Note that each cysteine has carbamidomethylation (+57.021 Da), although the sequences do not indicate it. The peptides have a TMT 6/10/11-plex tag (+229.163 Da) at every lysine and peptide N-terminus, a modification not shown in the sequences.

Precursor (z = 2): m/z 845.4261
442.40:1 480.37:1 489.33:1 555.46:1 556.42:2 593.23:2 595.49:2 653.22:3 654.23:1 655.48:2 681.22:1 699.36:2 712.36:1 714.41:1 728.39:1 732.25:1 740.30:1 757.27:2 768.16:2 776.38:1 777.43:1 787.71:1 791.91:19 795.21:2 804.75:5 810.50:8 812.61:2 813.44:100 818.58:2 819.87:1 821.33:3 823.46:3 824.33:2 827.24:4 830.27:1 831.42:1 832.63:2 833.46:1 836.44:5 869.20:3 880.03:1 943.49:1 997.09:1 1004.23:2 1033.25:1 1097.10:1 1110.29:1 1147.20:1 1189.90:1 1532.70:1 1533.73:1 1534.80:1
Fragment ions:
y_8: 821.33
b_5: 869.20
precursor-H2O++: 836.44
Best hit: SYIFEGALGM[Oxidation]SNR
Match confidence: 0.90
Not ruled out: none found
Formula: C71[13C]4H117N18[15N]O23S
Theoretical neutral mass: 1688.8395 Da
Matched intensity: 5%
Backbone bonds with an ion: 1 of 12
Observed mass: 1688.838 Da

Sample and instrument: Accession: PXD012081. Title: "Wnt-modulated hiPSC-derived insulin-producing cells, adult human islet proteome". Species of origin: Homo sapiens. Recorded for this sample: run type: fraction series; material: hiPSC-derived pancreatic endocrine cells and adult pancreatic islets (mixed in TMT pool); extract: basic pH reversed-phase peptide fraction. Enzyme: trypsin. The mass spectrometer used was Orbitrap Fusion, with CID as the fragmentation method. Fragment tolerance: 0.5 m/z.